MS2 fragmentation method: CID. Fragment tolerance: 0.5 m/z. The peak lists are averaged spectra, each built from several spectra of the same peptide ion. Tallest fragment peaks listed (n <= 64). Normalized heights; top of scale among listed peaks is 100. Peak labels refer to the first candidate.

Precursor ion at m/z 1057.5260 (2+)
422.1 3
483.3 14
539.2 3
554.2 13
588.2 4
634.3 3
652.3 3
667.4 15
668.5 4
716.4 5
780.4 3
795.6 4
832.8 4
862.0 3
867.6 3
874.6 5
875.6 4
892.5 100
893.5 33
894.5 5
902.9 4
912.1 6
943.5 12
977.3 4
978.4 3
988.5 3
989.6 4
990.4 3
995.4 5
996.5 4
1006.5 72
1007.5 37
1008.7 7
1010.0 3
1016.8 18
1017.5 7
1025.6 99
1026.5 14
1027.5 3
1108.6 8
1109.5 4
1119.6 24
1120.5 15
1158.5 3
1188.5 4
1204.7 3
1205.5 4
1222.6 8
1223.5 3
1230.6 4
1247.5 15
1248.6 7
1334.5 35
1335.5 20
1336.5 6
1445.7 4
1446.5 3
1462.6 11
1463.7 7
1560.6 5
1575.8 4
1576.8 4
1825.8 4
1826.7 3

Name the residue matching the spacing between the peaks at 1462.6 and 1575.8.
The residue matching the gap of 113.2 is leucine or isoleucine (L/I), residue mass 113.1.

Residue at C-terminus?
Arginine (R)

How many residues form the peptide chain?
Its length is 19 residues.

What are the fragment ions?
892.5: y9, 1006.5: y10, 1007.5: y10 M+1, 1334.5: y13, 893.5: y9 M+1, 1119.6: y11, 1335.5: y13 M+1, 667.4: y7, 1120.5: y11 M+1, 1247.5: y12, 483.3: y5, 554.2: y6, 943.5: y17^2+, 1462.6: y14, 1108.6: b9, 1222.6: b10, 1463.7: y14 M+1, 1248.6: y12 M+1, 995.4: b8, 1560.6: b13, 989.6: y10-NH3, 1445.7: y14-NH3, 1230.6: y12-NH3, 1205.5: b10-NH3, 1825.8: b16, 668.5: y7 M+1, 795.6: y8, 1575.8: y15, 996.5: b8 M+1, 1576.8: y15 M+1, 977.3: b8-H2O, 1109.5: b9 M+1, 539.2: b4, 1223.5: b10 M+1, 780.4: b6, 1826.7: b16 M+1, 990.4: y10-NH3 M+1, 862.0: y16^2+, 1204.7: b10-H2O, 1446.5: y14-NH3 M+1, 652.3: b5, 634.3: b5-H2O, 988.5: y10-H2O

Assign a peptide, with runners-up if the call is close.
VEYM[Oxidation]LQSQINPQLAGHGGR (confidence 99%)

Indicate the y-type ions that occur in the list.
y5, y6, y7, y8, y9, y10, y11, y12, y13, y14, y15, y16 and y17.

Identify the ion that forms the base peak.
The ion y9 accounts for m/z 892.5: the last 9 residues (PQLAGHGGR), charge 1+.

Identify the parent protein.
Fe/S biogenesis protein NfuA (nfuA, P63020), residues 111 to 129.